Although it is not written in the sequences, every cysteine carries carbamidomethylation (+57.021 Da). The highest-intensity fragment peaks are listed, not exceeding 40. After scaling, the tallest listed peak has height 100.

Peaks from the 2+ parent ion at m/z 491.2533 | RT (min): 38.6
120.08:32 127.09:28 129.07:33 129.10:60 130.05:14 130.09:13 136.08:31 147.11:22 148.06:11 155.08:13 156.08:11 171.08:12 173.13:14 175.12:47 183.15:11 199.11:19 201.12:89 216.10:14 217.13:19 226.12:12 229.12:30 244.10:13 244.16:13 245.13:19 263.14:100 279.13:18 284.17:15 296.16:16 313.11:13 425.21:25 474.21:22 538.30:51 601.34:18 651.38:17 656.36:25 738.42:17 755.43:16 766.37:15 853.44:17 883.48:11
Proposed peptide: GADSIIYSR - very high
Calculated mass: 980.4927 Da; Precursor mass error: -0.7 ppm; Share of listed intensity explained: 31%; Backbone bonds with an ion: 6 of 8; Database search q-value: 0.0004; Precursor neutral mass: 980.492 Da
Annotation: y4 538.30, y1 175.12, b2 129.07, Y immonium 136.08, y3 425.21, y2-NH3 245.13, y5 651.38, y6 738.42, y7 853.44, a3 216.10, b3 244.10, b4-H2O 313.11

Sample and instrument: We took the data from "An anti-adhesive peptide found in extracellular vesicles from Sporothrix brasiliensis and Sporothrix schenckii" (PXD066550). Source organism: Sporothrix sp. Digestion enzyme: trypsin. The measurements used Orbitrap Exploris 480 as the mass spectrometer and HCD for fragmentation.